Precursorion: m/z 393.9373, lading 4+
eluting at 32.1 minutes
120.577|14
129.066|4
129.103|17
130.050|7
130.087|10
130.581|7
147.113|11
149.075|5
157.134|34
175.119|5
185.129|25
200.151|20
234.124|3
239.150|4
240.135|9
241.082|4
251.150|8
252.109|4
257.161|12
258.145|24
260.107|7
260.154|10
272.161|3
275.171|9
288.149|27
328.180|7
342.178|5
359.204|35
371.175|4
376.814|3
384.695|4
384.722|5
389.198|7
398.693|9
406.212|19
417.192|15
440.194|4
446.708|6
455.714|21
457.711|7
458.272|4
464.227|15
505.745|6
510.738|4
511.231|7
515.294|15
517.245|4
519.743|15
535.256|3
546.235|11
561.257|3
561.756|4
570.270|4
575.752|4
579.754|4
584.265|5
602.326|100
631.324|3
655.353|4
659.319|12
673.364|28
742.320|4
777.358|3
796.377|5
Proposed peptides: {"RMEELHNQEMQK": "99%"}
Modified residues: none
Molecular formula: C63H105N21O22S2
Theoretical neutral mass: 1571.7184 Da
Error: +1.0 ppm
Explained intensity: 41%
Bonds covered: 10 of 11
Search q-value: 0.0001
Protein match: Splicing factor, proline- and glutamine-rich (SFPQ, P23246)
Protein positions: 548-559
Organism: Homo sapiens
Precursor neutral mass: 1571.720 Da
Order taken from the database: R1-M2
What each peak is: 129.103 = y1-18, 130.087 = y1-17, 147.113 = y1, 257.161 = y2-18, 258.145 = y2-17, 260.154 = a2, 275.171 = y2, 288.149 = b2, 389.198 = a3, 398.693 = b6^2+, 406.212 = y3, 417.192 = b3, 446.708 = b7-18^2+, 455.714 = b7^2+, 457.711 = y7^2+, 505.745 = y8-17^2+, 510.738 = b8-18^2+, 511.231 = b8-17^2+, 517.245 = y4-18, 519.743 = b8^2+, 535.256 = y4, 546.235 = b4, 575.752 = b9-17^2+, 584.265 = b9^2+, 631.324 = a5, 659.319 = b5, 777.358 = y6, 796.377 = b6

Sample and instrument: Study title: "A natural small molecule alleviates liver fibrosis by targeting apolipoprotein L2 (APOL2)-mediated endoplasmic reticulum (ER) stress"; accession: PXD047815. The specimen is from Homo sapiens. The sample: strain: LX-2; material: cell lysate; treatment: TGF-β1. Digested with trypsin. The mass spectrometer used was Q Exactive, with HCD as the fragmentation method.